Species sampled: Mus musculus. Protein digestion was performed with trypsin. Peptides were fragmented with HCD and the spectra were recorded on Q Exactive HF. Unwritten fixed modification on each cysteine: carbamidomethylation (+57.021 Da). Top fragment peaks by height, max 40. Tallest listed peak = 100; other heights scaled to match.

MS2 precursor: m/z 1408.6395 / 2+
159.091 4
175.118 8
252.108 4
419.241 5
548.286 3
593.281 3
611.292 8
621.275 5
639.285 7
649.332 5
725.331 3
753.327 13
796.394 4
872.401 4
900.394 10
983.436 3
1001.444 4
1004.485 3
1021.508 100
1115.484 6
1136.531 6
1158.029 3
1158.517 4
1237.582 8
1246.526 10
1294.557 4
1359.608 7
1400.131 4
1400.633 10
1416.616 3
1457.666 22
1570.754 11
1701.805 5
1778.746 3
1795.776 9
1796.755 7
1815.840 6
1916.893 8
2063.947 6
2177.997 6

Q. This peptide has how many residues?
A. Residue count: 23.

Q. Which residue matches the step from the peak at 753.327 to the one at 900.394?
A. The gap is 147.067, which matches phenylalanine (F), residue mass 147.068.

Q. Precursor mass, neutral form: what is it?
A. By the relation M = (m/z − 1.00728) × 2, M is 2815.264 Da.

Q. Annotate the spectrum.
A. 175.118: y(1); 419.241: y(3); 548.286: y(4); 649.332: y(5); 796.394: y(6); 1021.508: y(8); 1136.531: y(9); 1237.582: y(10); 1400.633: y(11); 1457.666: y(12); 1570.754: y(13); 1701.805: y(14); 1815.840: y(15); 1916.893: y(16); 2063.947: y(17); 2177.997: y(18); 1158.029: y(19)++; 639.285: b(5); 753.327: b(6); 900.394: b(7); 1001.444: b(8); 1115.484: b(9); 1246.526: b(10); 1359.608: b(11); 1416.616: b(12); 1795.776: b(15); 1004.485: y(8)-NH3; 621.275: b(5)-H2O; 983.436: b(8)-H2O; 1778.746: b(15)-NH3; 611.292: a(5); 725.331: a(6); 872.401: a(7); 1400.131: p-NH3++; 252.108: int(HN); 159.091: imm. W

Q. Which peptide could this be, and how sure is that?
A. LDWSHNFTNMLGYTDPQFTELMR
Confidence: 0.99

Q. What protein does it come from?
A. Citrate synthase, mitochondrial (Cs, Q9CZU6), residues 234 to 256; the same sequence is also encoded elsewhere (other genes: 1).

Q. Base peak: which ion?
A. Ion y(8) is the peak at m/z 1021.508: the last 8 residues (PQFTELMR), charge 1+.

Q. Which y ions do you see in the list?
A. y1, y3, y4, y5, y6, y8, y9, y10, y11, y12, y13, y14, y15, y16, y17, y18 and y19.